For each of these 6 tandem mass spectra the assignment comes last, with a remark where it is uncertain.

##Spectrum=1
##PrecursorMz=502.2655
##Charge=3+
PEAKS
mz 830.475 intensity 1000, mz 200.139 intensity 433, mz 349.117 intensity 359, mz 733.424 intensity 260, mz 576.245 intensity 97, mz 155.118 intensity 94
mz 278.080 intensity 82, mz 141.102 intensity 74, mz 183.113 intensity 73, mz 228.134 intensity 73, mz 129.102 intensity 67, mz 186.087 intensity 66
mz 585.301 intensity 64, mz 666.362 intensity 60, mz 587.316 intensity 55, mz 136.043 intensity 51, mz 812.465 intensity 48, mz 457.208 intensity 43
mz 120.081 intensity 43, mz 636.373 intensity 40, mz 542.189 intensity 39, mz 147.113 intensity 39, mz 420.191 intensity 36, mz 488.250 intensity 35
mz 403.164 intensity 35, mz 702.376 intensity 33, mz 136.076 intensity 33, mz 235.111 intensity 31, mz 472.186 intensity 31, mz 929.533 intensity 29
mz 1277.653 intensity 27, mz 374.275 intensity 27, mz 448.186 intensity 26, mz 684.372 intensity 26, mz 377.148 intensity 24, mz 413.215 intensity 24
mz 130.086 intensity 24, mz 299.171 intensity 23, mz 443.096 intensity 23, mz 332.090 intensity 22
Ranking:
* NIANM(diox)VPPFDKVK - 0.90
Mods: dioxidation on M5
Calculated mass: 1503.7755 Da
Precursor neutral mass: 1503.775 Da
Residues whose order the peaks leave open: N1-I2, F9-D10, K11-V12
Explained peaks: 830.48 -> y7 | 200.14 -> a2 | 349.12 -> internal ANM(diox) | 733.42 -> y6 | 576.25 -> b5 | 278.08 -> internal NM(diox) | 228.13 -> b2 | 129.10 -> y1-H2O | 186.09 -> internal AN | 585.30 -> internal PPFDK | 587.32 -> internal PFDKV | 812.47 -> y7-H2O | 457.21 -> internal M(diox)VPP | 120.08 -> immonium F | 636.37 -> y5 | 147.11 -> y1 | 488.25 -> internal PFDK | 1277.65 -> y11 | 374.28 -> y3 | 448.19 -> internal ANM(diox)V | 684.37 -> internal PPFDKV | 377.15 -> internal NM(diox)V | 413.22 -> b4 | 130.09 -> y1-NH3 | 299.17 -> b3

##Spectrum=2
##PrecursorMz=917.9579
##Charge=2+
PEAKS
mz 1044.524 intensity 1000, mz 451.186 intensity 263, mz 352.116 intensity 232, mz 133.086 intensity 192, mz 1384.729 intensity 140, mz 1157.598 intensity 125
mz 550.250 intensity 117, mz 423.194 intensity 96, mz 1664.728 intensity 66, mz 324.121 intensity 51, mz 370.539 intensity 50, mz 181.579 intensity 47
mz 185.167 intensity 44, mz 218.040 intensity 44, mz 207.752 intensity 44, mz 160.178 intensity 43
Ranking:
* C(triox)SLVVQIPGWSGLSNAR - 0.40
Precursor neutral mass: 1833.901 Da
Explained peaks: 1044.52 -> y10 | 451.19 -> b4 | 352.12 -> b3 | 1384.73 -> y13 | 1157.60 -> y11 | 550.25 -> b5 | 324.12 -> a3

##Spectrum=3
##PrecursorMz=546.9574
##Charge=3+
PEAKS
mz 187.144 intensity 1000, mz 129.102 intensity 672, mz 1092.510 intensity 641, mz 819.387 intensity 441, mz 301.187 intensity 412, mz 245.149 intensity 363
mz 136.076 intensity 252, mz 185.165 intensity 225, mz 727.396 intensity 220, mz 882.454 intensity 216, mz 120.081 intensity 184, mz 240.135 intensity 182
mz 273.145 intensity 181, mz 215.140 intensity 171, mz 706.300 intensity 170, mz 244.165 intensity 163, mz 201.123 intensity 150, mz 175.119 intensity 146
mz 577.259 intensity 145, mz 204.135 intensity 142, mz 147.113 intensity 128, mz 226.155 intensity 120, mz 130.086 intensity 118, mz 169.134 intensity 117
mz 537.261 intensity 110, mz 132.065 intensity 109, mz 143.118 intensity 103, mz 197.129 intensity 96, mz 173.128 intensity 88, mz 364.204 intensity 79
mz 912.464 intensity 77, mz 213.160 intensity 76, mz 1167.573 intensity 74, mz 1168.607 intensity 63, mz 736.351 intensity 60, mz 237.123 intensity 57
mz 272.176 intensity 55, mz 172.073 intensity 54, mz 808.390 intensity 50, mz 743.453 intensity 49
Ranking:
* TIEKPVEDPSE(cam)LPK - 0.35
Precursor neutral mass: 1637.850 Da
Explained peaks: 187.14 -> a2 | 129.10 -> y1-H2O | 727.40 -> y6 | 215.14 -> b2 | 244.17 -> y2 | 147.11 -> y1 | 226.16 -> y2-H2O | 130.09 -> y1-NH3 | 197.13 -> b2-H2O | 364.20 -> y6++ | 912.46 -> b8 | 1167.57 -> y10

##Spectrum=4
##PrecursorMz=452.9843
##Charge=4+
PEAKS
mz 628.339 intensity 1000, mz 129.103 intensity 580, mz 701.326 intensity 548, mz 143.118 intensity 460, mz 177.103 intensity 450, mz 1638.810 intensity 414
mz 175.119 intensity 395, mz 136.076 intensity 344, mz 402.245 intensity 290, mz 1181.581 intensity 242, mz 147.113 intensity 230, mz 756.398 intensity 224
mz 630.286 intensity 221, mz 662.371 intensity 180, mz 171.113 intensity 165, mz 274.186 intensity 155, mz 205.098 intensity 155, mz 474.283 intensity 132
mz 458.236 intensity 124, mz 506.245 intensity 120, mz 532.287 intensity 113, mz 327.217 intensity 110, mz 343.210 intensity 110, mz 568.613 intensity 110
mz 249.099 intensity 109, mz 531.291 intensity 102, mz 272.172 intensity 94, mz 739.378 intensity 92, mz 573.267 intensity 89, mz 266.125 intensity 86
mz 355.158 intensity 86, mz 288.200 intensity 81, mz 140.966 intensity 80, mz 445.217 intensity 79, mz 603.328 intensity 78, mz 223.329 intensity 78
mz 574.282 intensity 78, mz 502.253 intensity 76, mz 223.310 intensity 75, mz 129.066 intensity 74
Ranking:
* AVRFQ(deam)GQQHQPEQVR - 0.80
* AVRFQGQ(deam)QHQPEQVR - 0.10
* AVRFQGQQ(deam)HQPEQVR - 0.10
The site of the modification is ambiguous.
Precursor neutral mass: 1807.908 Da
Explained peaks, taking the likeliest candidate: 628.34 -> y5 | 143.12 -> a2 | 1638.81 -> y13 | 175.12 -> y1 | 402.25 -> y3 | 1181.58 -> b10 | 756.40 -> y6 | 171.11 -> b2 | 274.19 -> y2 | 474.28 -> b4 | 532.29 -> internal VRFQ(deam) | 327.22 -> b3 | 531.29 -> y4 | 739.38 -> y6-NH3 | 266.13 -> internal QH | 603.33 -> b5 | 502.25 -> y8-H2O++

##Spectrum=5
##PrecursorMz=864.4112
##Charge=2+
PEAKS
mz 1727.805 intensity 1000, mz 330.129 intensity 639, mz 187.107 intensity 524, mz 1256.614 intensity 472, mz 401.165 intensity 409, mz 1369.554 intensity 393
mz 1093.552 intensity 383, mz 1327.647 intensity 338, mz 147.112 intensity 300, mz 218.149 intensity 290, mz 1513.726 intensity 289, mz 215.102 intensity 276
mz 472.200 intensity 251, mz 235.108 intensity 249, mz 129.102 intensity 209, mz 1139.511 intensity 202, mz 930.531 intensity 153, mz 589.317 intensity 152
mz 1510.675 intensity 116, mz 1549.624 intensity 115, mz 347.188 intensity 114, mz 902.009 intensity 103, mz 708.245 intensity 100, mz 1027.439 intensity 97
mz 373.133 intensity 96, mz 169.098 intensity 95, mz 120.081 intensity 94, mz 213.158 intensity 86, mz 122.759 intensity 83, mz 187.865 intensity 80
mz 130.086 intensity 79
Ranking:
* DVDAAYM(diox)NKVELEAK - 0.90
Mods: dioxidation on M7
Calculated mass: 1726.8084 Da
Precursor neutral mass: 1726.808 Da
Residues whose order the peaks leave open: D1-V2, M7-V10, E11-L12
Explained peaks: 1727.81 -> p | 330.13 -> b3 | 187.11 -> a2 | 1256.61 -> y10 | 401.17 -> b4 | 1093.55 -> y9 | 1327.65 -> y11 | 147.11 -> y1 | 218.15 -> y2 | 1513.73 -> y13 | 215.10 -> b2 | 472.20 -> b5 | 235.11 -> internal AY | 129.10 -> y1-H2O | 589.32 -> y5 | 1510.68 -> b13 | 347.19 -> y3 | 130.09 -> y1-NH3

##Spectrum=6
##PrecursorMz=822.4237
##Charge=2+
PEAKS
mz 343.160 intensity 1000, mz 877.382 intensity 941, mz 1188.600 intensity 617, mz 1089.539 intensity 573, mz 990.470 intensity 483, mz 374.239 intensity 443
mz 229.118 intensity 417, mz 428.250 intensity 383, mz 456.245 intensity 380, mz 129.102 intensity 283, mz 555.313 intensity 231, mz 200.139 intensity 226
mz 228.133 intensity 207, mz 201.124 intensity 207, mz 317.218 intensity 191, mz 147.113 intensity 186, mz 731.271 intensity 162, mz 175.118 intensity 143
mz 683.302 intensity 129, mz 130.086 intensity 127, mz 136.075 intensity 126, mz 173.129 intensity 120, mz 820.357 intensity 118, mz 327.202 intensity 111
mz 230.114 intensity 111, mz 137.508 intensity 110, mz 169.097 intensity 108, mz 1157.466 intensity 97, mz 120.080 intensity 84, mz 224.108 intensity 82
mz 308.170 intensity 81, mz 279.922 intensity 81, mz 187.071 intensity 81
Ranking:
* VENIVVIGHSAC(triox)GGIK - 0.85
Mods: trioxidation on C12
Calculated mass: 1642.8349 Da
Precursor neutral mass: 1642.833 Da
Residues whose order the peaks leave open: V1-E2, S10-C12, G14-I15
Explained peaks: 343.16 -> b3 | 877.38 -> y9 | 1188.60 -> y12 | 1089.54 -> y11 | 990.47 -> y10 | 374.24 -> y4 | 229.12 -> b2 | 428.25 -> a4 | 456.25 -> b4 | 129.10 -> y1-H2O | 555.31 -> b5 | 200.14 -> internal NI-CO | 228.13 -> internal NI | 201.12 -> a2 | 317.22 -> y3 | 147.11 -> y1 | 683.30 -> y7 | 130.09 -> y1-NH3 | 820.36 -> y8 | 327.20 -> internal NIV | 308.17 -> internal IGH

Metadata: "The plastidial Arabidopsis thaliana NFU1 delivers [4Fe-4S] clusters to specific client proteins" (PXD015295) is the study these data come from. Sample organism: Arabidopsis thaliana. The study examines which chloroplast iron-sulfur proteins receive [4Fe-4S] clusters from the Arabidopsis transfer protein NFU1. The proteins underwent trypsin digestion. The spectra were recorded on Q Exactive. Processing: isotope clusters collapsed and converted to charge 1; other peaks left as measured.